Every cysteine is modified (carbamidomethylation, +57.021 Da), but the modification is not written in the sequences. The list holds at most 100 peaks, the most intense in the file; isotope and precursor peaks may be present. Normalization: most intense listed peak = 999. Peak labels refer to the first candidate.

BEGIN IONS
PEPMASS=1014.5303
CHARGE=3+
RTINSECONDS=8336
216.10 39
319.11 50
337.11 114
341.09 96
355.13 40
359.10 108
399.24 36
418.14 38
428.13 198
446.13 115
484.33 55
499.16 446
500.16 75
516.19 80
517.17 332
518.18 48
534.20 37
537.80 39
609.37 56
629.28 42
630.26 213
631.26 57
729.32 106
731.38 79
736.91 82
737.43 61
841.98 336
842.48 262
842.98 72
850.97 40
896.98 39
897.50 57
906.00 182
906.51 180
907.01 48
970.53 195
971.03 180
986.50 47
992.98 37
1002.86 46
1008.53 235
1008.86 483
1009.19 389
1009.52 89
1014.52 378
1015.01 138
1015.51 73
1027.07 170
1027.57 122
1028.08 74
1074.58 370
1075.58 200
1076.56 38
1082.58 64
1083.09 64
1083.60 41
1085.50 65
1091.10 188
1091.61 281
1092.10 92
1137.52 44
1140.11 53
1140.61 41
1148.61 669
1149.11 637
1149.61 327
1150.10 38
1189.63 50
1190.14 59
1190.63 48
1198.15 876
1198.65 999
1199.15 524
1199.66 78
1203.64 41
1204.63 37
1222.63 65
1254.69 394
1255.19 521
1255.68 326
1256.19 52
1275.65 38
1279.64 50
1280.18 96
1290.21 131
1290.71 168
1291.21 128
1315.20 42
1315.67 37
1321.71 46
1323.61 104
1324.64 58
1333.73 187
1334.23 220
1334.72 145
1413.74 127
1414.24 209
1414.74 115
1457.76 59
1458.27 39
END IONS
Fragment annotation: 216.10: b2; 319.11: CSA internal; 359.10: b3-17; 399.24: RLE internal; 446.13: b4-17; 484.33: y4; 516.19: b5-18; 517.17: b5-17; 518.18: b5-17 isotope; 534.20: b5; 537.80: y9^2+; 609.37: PIRLE internal; 629.28: b6-18; 630.26: b6-17; 631.26: b6-17 isotope; 729.32: b7-17; 736.91: y12^2+; 841.98: y14^2+; 842.48: y14^2+ isotope; 842.98: y14^2+ 2nd isotope; 897.50: y15-17^2+; 906.00: y15^2+; 970.53: y16^2+; 971.03: y16^2+ isotope; 1008.53: prec-18^3+; 1008.86: prec-17^3+; 1009.19: prec-17^3+ isotope; 1009.52: prec-17^3+ 2nd isotope; 1014.52: prec^3+; 1027.07: y17^2+; 1027.57: y17^2+ isotope; 1028.08: y17^2+ 2nd isotope; 1074.58: y9; 1075.58: y9 isotope; 1082.58: y18-17^2+; 1083.09: y18-17^2+ isotope; 1083.60: y18-17^2+ 2nd isotope; 1085.50: b10-17; 1091.10: y18^2+; 1091.61: y18^2+ isotope; 1092.10: y18^2+ 2nd isotope; 1140.11: y19-17^2+; 1140.61: y19-17^2+ isotope; 1148.61: y19^2+; 1149.11: y19^2+ isotope; 1149.61: y19^2+ 2nd isotope; 1189.63: y20-17^2+; 1198.15: y20^2+; 1198.65: y20^2+ isotope; 1199.15: y20^2+ 2nd isotope; 1199.66: y20^2+ 3rd isotope; 1203.64: y10; 1254.69: y21^2+; 1255.19: y21^2+ isotope; 1255.68: y21^2+ 2nd isotope; 1256.19: y21^2+ 3rd isotope; 1290.21: y22^2+; 1290.71: y22^2+ isotope; 1291.21: y22^2+ 2nd isotope; 1333.73: y23^2+; 1334.23: y23^2+ isotope; 1413.74: y24^2+; 1414.24: y24^2+ isotope; 1414.74: y24^2+ 2nd isotope
Top candidate: QSCSAIVDQLEQPIRLEPMNTFPVIR [0.90]
PTMs: only the fixed ones
Calculated monoisotopic mass: 3040.5474 Da
Share of listed intensity explained: 82%
Order not fixed by the main ion series: Q1-S2, P13-I14, R15-L16, P18-F22, P23-R26

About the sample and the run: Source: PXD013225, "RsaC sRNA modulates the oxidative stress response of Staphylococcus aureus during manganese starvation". Organism: Staphylococcus aureus. Digestion: trypsin.